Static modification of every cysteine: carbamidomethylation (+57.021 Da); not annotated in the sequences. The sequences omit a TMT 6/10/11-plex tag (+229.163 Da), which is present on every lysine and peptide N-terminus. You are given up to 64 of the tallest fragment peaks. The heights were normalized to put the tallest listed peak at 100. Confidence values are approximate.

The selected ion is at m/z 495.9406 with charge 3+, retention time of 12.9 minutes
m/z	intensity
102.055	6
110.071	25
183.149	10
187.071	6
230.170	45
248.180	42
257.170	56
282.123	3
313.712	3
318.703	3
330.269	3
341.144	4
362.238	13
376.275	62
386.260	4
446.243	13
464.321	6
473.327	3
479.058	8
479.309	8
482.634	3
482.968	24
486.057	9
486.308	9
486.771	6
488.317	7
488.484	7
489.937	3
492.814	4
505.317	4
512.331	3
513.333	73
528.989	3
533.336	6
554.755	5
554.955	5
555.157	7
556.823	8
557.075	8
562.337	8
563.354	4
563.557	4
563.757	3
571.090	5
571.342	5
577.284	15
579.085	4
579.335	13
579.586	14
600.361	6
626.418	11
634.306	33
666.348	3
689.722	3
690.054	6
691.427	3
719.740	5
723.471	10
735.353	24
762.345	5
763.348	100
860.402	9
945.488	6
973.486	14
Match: SEMGEPIHK (very high)
Molecular formula: C59[13C]8H110N14[15N]2O19S | Calculated mass: 1484.8063 Da | Matched intensity: 63% | From protein: Fatty acid synthase subunit beta (CTHT_0037750, G0S867)
Labelled peaks:
763.348: b5
513.333: y2
376.275: y1
257.170: y2^2
230.170: whole tag
634.306: b4
110.071: imm H
735.353: a5
577.284: b3
973.486: b7
362.238: y4^2
446.243: b2
626.418: y3
723.471: y4
860.402: b6
945.488: a7
102.055: imm E
187.071: internal-GE
313.712: y3^2
489.937: precursor-H2O^3

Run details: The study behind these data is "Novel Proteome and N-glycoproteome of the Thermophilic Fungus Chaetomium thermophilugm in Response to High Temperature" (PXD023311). The sample originates from Thermochaetoides thermophila. Protease for the digest: trypsin. The mass spectrometer used was Q Exactive Plus, with HCD as the fragmentation method.